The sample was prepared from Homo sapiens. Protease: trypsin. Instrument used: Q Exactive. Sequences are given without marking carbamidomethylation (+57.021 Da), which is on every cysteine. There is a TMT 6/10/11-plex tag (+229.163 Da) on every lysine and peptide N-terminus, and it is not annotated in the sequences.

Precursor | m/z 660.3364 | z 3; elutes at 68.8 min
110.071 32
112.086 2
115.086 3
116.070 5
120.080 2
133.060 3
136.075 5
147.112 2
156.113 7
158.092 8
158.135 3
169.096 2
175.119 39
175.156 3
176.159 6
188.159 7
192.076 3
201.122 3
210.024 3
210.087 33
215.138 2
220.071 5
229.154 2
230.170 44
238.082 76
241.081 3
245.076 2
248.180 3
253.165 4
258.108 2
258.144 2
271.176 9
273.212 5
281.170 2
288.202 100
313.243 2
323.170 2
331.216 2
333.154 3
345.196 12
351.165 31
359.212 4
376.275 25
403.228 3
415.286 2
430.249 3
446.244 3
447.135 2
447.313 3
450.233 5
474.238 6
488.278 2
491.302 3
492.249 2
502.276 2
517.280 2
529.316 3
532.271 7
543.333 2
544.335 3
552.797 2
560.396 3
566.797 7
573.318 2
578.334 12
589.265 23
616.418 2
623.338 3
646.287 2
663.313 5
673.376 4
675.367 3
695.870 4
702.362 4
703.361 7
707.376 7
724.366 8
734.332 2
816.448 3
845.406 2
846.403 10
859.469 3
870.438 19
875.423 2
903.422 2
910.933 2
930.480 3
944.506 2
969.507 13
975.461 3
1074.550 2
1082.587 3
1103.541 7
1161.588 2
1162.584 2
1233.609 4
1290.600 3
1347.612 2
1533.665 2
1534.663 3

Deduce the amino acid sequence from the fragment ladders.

A precursor at m/z 660.3364 with charge 3+ means a neutral mass of 1977.987 Da.

Here is the y series, read from the C-terminus and starting from water plus a proton (19.018):
y1 175.119: +156.101 = R
y2 288.202: +113.083 = L/I
y3 403.228: +115.026 = D
y4 532.271: +129.043 = E
y6 734.332: +202.061 = a gap, perhaps A + M, or D + S
Between the last y ion and the whole peptide (MH+): 1244.66 = a gap, not read here

The b-ion series, read from the N-terminus, with a start of 1.007 (one proton):
b1 345.196: +344.189 = D with the terminal +229.16
b2 474.238: +129.042 = E
b3 589.265: +115.027 = D
b4 646.287: +57.022 = G

Given the precursor mass, the b ion at 646.287 and the y ion at 734.332 break bonds that are 599.38 apart: a gap, not read here

Together the steps give DEDG[gap 599.38][gap 202.061]EDLR, with each open stretch written as its mass. L stands for leucine or isoleucine, which have the same mass.

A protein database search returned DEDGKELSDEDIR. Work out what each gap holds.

599.38: K[TMT6plex]EL, 599.385 by calculation
202.061: SD, 202.059 by calculation
Whole peptide: calculated 1977.990 Da, measured 1977.987.

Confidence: 99%
Annotated peaks: 112.086 is imm(R-NH3), 158.092 is y1-NH3, 175.119 is y1, 230.170 is whole tag, 271.176 is y2-NH3, 288.202 is y2, 345.196 is b1, 403.228 is y3, 446.244 is a2, 447.135 is internal SDED, 474.238 is b2, 502.276 is b5++, 532.271 is y4, 566.797 is b6++, 589.265 is b3, 623.338 is b7++, 646.287 is b4, 695.870 is y10++, 724.366 is b9++, 734.332 is y6, 846.403 is b11++